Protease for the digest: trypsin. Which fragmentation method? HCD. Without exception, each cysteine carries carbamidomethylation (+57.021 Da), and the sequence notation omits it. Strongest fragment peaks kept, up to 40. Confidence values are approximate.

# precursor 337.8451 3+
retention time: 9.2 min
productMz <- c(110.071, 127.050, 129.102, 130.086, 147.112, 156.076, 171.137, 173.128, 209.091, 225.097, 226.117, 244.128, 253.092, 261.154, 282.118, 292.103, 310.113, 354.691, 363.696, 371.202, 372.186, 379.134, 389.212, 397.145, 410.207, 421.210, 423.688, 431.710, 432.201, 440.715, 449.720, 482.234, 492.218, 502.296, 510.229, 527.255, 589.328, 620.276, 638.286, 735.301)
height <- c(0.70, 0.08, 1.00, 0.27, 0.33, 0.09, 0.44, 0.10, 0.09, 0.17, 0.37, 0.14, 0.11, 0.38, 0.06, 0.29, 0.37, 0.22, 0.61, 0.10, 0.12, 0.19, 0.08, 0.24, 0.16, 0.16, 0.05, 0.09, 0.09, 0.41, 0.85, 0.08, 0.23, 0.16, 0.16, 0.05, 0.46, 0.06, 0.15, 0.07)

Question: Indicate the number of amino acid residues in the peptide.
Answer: Length: 9 residues.

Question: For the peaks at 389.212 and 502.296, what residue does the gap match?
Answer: The peaks are 113.084 apart, matching leucine or isoleucine (L/I) with residue mass 113.084.

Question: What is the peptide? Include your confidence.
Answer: LGDHSLQNK (99%)

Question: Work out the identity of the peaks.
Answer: y1 +K at 147.112, y2 +N at 261.154, y3 +Q at 389.212, y4 +L at 502.296, y5 +S at 589.328, y6²⁺ +H at 363.696, y7²⁺ +D at 421.210, y8²⁺ +G at 449.720, b5 at 510.229, y1-H2O at 129.102, y1-NH3 at 130.086, y2-NH3 at 244.128, y3-H2O at 371.202, y3-NH3 at 372.186, y6-H2O²⁺ at 354.691, y8-H2O²⁺ at 440.715, b5-H2O at 492.218, a5 at 482.234, internal HS at 225.097, internal DH at 253.092, internal GDH at 310.113, internal GDHS at 397.145, imm. H at 110.071

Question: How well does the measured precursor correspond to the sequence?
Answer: The deviation from the calculated m/z of 337.8454 is -1.0 ppm.

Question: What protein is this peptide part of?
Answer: Kallikrein-8 (KLK8, O60259), residues 83 to 91.

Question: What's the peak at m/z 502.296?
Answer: At m/z 502.296 the ion is y4, which denotes the last 4 residues (LQNK), charge 1+.

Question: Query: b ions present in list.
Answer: b5.